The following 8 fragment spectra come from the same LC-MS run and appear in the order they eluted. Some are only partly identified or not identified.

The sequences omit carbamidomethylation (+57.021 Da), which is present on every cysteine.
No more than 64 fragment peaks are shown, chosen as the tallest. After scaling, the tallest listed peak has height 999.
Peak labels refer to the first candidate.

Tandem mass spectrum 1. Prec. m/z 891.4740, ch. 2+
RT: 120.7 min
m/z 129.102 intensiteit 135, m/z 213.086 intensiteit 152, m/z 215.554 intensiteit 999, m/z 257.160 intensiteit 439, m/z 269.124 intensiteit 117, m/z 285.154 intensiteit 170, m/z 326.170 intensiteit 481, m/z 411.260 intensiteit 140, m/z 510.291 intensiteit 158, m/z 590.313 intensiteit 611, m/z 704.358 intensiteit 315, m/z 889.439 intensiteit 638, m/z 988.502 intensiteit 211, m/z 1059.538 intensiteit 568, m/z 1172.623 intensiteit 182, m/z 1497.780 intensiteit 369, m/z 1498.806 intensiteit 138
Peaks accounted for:
| m/z | ion |
|---|---|
| 889.439 | y9 |
| 590.313 | y6 |
| 1059.538 | y11 |
| 326.170 | IPD internal |
| 257.160 | a4 |
| 1497.780 | y15 |
| 704.358 | y7 |
| 988.502 | y10 |
| 1172.623 | y12 |
| 285.154 | b4 |
| 510.291 | PDLIA internal |
| 213.086 | PD internal |
| 129.102 | y1-H2O |
Best candidate: GGGIPDLIAVGQNPSGTTK
Confidence: fairly confident
Lower-ranked matches: none close
Mods: none; Calculated monoisotopic mass: 1780.9319 Da; Precursor mass error: +0.9 ppm; Share of listed intensity explained: 76%

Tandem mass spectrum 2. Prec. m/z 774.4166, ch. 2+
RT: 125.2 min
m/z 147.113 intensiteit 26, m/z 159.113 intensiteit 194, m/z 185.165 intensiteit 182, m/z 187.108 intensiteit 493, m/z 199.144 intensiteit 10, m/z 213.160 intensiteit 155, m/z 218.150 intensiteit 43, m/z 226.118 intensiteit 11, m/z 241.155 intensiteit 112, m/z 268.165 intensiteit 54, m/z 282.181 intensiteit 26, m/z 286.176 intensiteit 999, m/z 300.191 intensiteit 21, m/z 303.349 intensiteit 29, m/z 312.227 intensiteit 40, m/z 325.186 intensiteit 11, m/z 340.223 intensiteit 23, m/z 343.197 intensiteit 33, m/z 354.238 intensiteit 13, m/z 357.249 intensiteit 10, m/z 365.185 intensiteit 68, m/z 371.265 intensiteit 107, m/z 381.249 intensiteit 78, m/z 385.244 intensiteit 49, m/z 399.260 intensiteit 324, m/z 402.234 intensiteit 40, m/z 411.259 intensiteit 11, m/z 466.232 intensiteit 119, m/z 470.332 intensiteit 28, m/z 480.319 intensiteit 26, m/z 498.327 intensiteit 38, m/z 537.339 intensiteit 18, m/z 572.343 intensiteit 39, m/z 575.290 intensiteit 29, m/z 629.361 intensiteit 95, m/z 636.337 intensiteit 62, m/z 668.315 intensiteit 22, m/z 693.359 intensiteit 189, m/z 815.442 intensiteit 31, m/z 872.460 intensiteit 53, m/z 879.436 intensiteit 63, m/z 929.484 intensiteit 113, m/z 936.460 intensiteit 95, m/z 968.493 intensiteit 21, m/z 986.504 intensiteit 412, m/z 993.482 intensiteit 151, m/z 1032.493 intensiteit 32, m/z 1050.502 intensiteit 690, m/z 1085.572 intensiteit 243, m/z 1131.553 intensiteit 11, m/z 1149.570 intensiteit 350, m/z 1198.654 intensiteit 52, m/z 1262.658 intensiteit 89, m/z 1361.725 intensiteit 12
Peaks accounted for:
| m/z | ion |
|---|---|
| 286.176 | b3 |
| 1050.502 | y11 |
| 187.108 | b2 |
| 986.504 | y11-CH4SO |
| 1149.570 | y12 |
| 399.260 | b4 |
| 1085.572 | y12-CH4SO |
| 159.113 | a2 |
| 693.359 | y7 |
| 185.165 | VI-CO internal |
| 213.160 | VI internal |
| 993.482 | y10 |
| 466.232 | y4 |
| 929.484 | y10-CH4SO |
| 371.265 | a4 |
| 629.361 | y7-CH4SO |
| 936.460 | y9 |
| 1262.658 | y13 |
| 381.249 | b4-H2O |
| 365.185 | y3 |
| 879.436 | y8 |
| 636.337 | y6 |
| 268.165 | b3-H2O |
| 872.460 | y9-CH4SO |
| 1198.654 | y13-CH4SO |
| 218.150 | y2 |
| 312.227 | VVI internal |
| 402.234 | y4-CH4SO |
| 572.343 | y6-CH4SO |
| 498.327 | b5 |
| 1032.493 | y11-H2O |
| 815.442 | y8-CH4SO |
| 575.290 | y12++ |
| 470.332 | a5 |
| 480.319 | b5-H2O |
| 147.113 | y1 |
| 537.339 | b6-H2O |
| 1361.725 | y14 |
| 1131.553 | y12-H2O |
| 199.144 | VV internal |
Best candidate: SVVIVGGGWGGLTM(ox)AK
Confidence: confident
Lower-ranked matches: none close
Mods: oxidation on M14; Calculated monoisotopic mass: 1546.8177 Da; Precursor mass error: +0.6 ppm; Share of listed intensity explained: 94%

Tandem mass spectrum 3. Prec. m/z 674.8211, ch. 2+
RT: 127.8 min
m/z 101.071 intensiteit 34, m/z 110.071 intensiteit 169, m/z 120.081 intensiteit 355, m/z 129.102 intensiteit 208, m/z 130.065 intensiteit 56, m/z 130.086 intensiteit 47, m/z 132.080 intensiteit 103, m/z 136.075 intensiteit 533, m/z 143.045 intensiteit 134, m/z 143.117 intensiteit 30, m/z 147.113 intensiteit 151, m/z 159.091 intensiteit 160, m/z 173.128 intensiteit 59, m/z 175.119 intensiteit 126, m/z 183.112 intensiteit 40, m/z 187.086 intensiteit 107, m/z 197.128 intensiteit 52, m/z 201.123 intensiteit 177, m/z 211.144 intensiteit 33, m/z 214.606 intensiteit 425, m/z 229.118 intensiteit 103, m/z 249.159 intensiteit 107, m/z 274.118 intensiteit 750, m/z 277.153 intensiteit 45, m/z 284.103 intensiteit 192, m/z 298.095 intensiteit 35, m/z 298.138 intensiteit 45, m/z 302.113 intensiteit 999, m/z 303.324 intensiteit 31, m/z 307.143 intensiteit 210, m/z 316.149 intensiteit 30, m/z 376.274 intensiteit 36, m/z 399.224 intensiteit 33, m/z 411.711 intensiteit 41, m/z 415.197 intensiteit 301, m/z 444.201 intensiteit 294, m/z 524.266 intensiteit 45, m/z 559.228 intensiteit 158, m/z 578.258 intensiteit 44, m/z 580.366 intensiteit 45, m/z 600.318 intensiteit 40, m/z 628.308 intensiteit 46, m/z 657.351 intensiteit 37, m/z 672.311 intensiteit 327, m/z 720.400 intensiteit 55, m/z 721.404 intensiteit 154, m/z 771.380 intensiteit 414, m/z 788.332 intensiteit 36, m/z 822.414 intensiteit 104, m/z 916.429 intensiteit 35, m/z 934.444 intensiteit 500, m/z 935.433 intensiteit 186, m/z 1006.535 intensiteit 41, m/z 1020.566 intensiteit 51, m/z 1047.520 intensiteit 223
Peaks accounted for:
| m/z | ion |
|---|---|
| 302.113 | b2 |
| 274.118 | a2 |
| 136.075 | immonium Y |
| 934.444 | y7 |
| 771.380 | y6 |
| 672.311 | y5 |
| 415.197 | b3 |
| 444.201 | y3 |
| 1047.520 | y8 |
| 307.143 | y2 |
| 129.102 | y1-H2O |
| 284.103 | b2-H2O |
| 201.123 | LD-CO internal |
| 110.071 | immonium H |
| 159.091 | immonium W |
| 559.228 | y4 |
| 147.113 | y1 |
| 249.159 | LY-CO internal |
| 229.118 | LD internal |
| 130.086 | y1-NH3 |
| 277.153 | LY internal |
| 524.266 | y8++ |
| 578.258 | b4 |
| 916.429 | y7-H2O |
| 298.095 | HC internal |
Best candidate: DWLYVLDHCK
Confidence: confident
Lower-ranked matches: none close
Mods: only the fixed ones; Calculated monoisotopic mass: 1347.6282 Da; Precursor mass error: -0.4 ppm; Share of listed intensity explained: 71%

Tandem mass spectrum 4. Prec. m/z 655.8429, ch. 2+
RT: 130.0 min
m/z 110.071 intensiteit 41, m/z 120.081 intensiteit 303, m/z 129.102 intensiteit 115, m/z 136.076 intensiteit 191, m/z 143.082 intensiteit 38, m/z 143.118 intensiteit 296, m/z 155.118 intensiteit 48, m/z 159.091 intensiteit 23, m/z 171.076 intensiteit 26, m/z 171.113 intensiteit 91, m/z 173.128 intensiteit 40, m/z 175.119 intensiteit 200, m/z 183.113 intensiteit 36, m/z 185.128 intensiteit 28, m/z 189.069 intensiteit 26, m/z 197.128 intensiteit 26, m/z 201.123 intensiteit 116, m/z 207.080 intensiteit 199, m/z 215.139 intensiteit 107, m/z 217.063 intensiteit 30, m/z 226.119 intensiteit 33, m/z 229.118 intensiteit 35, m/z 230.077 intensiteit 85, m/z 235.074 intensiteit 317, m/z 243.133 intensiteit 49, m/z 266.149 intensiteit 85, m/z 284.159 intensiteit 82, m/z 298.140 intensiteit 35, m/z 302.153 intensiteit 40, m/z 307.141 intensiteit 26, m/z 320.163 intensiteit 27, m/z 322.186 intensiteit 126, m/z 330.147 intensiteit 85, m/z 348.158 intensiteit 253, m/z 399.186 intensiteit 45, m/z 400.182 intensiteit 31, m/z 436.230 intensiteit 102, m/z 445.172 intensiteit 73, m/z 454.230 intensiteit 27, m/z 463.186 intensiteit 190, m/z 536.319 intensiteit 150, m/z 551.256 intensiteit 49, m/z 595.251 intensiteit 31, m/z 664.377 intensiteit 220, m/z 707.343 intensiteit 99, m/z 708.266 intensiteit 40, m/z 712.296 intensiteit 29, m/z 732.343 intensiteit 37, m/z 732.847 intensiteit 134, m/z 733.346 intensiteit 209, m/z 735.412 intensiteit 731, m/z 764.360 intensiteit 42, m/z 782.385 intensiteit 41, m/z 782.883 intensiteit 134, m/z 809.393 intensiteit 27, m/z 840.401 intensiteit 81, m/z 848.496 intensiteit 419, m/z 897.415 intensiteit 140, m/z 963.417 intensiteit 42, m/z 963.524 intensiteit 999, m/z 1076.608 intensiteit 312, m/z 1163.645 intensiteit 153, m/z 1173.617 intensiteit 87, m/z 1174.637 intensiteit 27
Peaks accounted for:
| m/z | ion |
|---|---|
| 963.524 | y8 |
| 735.412 | y6 |
| 848.496 | y7 |
| 235.074 | b2 |
| 1076.608 | y9 |
| 120.081 | immonium F |
| 348.158 | b3 |
| 664.377 | y5 |
| 175.119 | y1 |
| 207.080 | a2 |
| 463.186 | b4 |
| 1163.645 | y10 |
| 536.319 | y4 |
| 322.186 | y2 |
| 201.123 | SI internal |
| 215.139 | TI internal |
| 330.147 | b3-H2O |
| 284.159 | b3-CH4SO |
| 445.172 | b4-H2O |
| 399.186 | b4-CH4SO |
| 173.128 | SI-CO internal |
| 183.113 | SI-H2O internal |
| 229.118 | ID internal |
| 217.063 | b2-H2O |
| 185.128 | IA internal |
| 320.163 | a3 |
| 197.128 | TI-H2O internal |
| 171.076 | b2-CH4SO |
Best candidate: M(ox)SIDIAQTIFR
Confidence: confident
Lower-ranked matches: none close
Mods: oxidation on M1; Calculated monoisotopic mass: 1309.6700 Da; Precursor mass error: +0.9 ppm; Share of listed intensity explained: 67%

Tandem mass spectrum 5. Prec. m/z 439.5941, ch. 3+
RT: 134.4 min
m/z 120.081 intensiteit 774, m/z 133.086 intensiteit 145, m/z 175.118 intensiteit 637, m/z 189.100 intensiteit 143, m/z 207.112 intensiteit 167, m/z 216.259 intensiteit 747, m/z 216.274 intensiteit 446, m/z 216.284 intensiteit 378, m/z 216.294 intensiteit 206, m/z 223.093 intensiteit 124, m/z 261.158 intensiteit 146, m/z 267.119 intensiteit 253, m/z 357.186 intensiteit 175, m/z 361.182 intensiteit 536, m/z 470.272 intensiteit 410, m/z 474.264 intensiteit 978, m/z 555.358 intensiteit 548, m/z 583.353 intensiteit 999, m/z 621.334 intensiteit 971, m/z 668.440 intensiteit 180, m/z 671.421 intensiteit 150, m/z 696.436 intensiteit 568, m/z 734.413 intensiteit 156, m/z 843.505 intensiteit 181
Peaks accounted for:
| m/z | ion |
|---|---|
| 583.353 | b5 |
| 474.264 | y4 |
| 621.334 | y5 |
| 120.081 | immonium F |
| 175.118 | y1 |
| 696.436 | b6 |
| 555.358 | a5 |
| 361.182 | y3 |
| 470.272 | b4 |
| 843.505 | b7 |
| 668.440 | a6 |
| 357.186 | b3 |
| 734.413 | y6 |
| 261.158 | LF internal |
Best candidate: RAELLLFLADR
Confidence: confident
Lower-ranked matches: none close
Mods: none; Calculated monoisotopic mass: 1315.7612 Da; Precursor mass error: -0.6 ppm; Share of listed intensity explained: 72%

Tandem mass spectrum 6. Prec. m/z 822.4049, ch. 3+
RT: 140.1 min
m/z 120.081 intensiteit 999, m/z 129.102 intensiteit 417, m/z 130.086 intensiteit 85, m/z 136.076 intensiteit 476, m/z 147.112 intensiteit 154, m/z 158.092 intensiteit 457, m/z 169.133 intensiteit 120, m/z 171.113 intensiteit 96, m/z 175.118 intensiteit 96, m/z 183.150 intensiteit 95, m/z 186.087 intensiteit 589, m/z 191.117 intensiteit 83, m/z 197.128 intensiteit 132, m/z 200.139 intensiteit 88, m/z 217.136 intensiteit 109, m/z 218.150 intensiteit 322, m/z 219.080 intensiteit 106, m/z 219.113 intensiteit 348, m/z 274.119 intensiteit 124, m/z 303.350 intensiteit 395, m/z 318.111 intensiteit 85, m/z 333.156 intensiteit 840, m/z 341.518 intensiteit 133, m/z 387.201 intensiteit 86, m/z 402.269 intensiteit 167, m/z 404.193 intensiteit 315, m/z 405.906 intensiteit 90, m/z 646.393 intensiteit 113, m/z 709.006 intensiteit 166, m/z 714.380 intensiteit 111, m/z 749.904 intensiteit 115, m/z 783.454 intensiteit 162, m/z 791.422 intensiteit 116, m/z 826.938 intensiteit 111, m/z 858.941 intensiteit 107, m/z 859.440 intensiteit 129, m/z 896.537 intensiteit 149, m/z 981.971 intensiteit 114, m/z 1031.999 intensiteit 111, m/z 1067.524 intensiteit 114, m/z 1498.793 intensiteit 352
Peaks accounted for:
| m/z | ion |
|---|---|
| 120.081 | immonium F |
| 333.156 | b3 |
| 186.087 | b2 |
| 158.092 | a2 |
| 129.102 | y1-H2O |
| 1498.793 | y15 |
| 219.113 | AF internal |
| 218.150 | y2 |
| 404.193 | b4 |
| 402.269 | y4 |
| 783.454 | y7 |
| 147.112 | y1 |
| 896.537 | y8 |
| 859.440 | y17++ isotope |
| 749.904 | y15++ |
| 981.971 | y19++ |
| 646.393 | y6 |
| 826.938 | y17-CH4SO++ |
| 858.941 | y17++ |
| 219.080 | AM(ox) internal |
| 171.113 | AV internal |
| 200.139 | y2-H2O |
| 318.111 | DMA internal |
| 130.086 | y1-NH3 |
| 191.117 | AF-CO internal |
Best candidate: NAFAVDMAM(ox)GGSSNTVLHMLAIAK
Confidence: leaning
Lower-ranked matches: NAFAVDM(ox)AMGGSSNTVLHMLAIAK [doubtful]
The doubt is over which residue is modified.

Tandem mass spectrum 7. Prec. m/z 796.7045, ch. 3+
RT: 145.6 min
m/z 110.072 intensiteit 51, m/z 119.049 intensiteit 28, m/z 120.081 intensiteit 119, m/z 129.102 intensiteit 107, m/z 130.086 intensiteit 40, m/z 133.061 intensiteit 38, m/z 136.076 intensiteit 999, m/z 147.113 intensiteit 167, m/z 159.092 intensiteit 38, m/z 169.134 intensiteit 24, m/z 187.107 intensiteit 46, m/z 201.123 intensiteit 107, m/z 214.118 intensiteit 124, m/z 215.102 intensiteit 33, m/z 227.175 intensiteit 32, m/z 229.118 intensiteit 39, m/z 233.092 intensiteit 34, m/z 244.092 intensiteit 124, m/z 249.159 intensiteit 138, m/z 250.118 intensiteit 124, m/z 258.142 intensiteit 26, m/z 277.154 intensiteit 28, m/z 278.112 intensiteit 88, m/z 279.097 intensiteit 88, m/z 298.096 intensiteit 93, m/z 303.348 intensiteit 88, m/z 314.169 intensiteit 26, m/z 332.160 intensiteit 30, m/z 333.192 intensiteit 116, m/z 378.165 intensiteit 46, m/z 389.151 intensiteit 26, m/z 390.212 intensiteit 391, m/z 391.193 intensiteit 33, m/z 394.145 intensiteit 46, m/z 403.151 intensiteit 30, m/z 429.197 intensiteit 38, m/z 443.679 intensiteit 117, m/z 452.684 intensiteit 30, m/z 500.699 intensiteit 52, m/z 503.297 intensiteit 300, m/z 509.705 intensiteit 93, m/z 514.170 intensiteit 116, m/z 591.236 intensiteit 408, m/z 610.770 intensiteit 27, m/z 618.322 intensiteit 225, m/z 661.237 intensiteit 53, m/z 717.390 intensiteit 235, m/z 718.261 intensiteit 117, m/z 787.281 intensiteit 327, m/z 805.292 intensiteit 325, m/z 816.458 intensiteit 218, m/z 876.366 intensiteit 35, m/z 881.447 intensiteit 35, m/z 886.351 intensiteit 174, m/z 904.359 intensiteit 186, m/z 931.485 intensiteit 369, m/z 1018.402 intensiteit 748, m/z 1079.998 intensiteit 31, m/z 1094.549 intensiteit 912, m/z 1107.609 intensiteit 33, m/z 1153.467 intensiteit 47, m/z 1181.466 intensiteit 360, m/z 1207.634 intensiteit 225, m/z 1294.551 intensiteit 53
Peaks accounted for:
| m/z | ion |
|---|---|
| 136.076 | immonium Y |
| 1094.549 | y9 |
| 1018.402 | b9 |
| 591.236 | b10++ |
| 390.212 | y3 |
| 931.485 | y8 |
| 1181.466 | b10 |
| 787.281 | b7-H2O |
| 805.292 | b7 |
| 503.297 | y4 |
| 717.390 | y6 |
| 1207.634 | y10 |
| 618.322 | y5 |
| 816.458 | y7 |
| 904.359 | b8 |
| 886.351 | b8-H2O |
| 147.113 | y1 |
| 249.159 | YI-CO internal |
| 250.118 | NY-CO internal |
| 214.118 | VN internal |
| 120.081 | immonium F |
| 718.261 | b6 |
| 443.679 | b8-H2O++ |
| 514.170 | b4 |
| 333.192 | y2 |
| 129.102 | y1-H2O |
| 201.123 | DI-CO internal |
| 509.705 | b9++ |
| 298.096 | b2 |
| 278.112 | NY internal |
| 279.097 | YD internal |
| 661.237 | b5 |
| 1294.551 | b11 |
| 500.699 | b9-H2O++ |
| 110.072 | immonium H |
| 1153.467 | a10 |
| 378.165 | YDV internal |
| 394.145 | b7-H2O++ |
| 187.107 | SV internal |
| 130.086 | y1-NH3 |
| 229.118 | DI internal |
| 159.092 | immonium W |
| 429.197 | DVVD internal |
| 876.366 | a8 |
| 391.193 | NYI internal |
| 215.102 | DV internal |
| 452.684 | b8++ |
| 403.151 | b7++ |
| 277.154 | YI internal |
| 314.169 | DVV internal |
Best candidate: HCDTFGSVNYIYDVVDIGWK
Confidence: confident
Lower-ranked matches: none close
Mods: only the fixed ones; Calculated monoisotopic mass: 2387.0892 Da; Precursor mass error: +1.0 ppm; Share of listed intensity explained: 94%

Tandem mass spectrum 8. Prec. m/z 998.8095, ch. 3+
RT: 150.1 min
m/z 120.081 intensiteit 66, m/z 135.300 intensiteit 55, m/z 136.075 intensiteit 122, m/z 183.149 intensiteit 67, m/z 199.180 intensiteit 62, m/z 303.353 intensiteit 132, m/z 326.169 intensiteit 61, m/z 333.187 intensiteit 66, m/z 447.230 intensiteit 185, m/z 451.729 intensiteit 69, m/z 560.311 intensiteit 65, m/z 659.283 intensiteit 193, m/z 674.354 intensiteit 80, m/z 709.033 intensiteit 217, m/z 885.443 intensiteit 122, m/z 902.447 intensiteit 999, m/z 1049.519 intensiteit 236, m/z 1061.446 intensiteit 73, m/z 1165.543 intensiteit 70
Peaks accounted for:
| m/z | ion |
|---|---|
| 902.447 | y8 |
| 1049.519 | y9 |
| 659.283 | PLDWM(ox) internal |
| 447.230 | y4 |
| 136.075 | immonium Y |
| 885.443 | b7 |
| 674.354 | y6 |
| 451.729 | y8++ |
| 333.187 | y3 |
| 120.081 | immonium F |
| 560.311 | y5 |
| 199.180 | a2 |
| 326.169 | PLD internal |
Best candidate: LLPLDWM(ox)PLSEQYNNDFPMNLNTGR
Confidence: fairly confident
Lower-ranked matches: none close
Mods: oxidation on M7; Calculated monoisotopic mass: 2993.4052 Da; Precursor mass error: +0.5 ppm; Share of listed intensity explained: 79%

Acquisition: Conditions of this sample: organism: microbial mat metagenome (Epsilon- and Gammaproteobacteria); material: filamentous microbial biofilm; setting: shallow-water marine gas vent, about 3 m depth; extract: total protein, Laemmli buffer and urea, in-gel trypsin digest; method: label-free nanoLC-MS/MS, C18, Q Exactive HF, data-dependent acquisition. Peptides were produced with trypsin as the protease.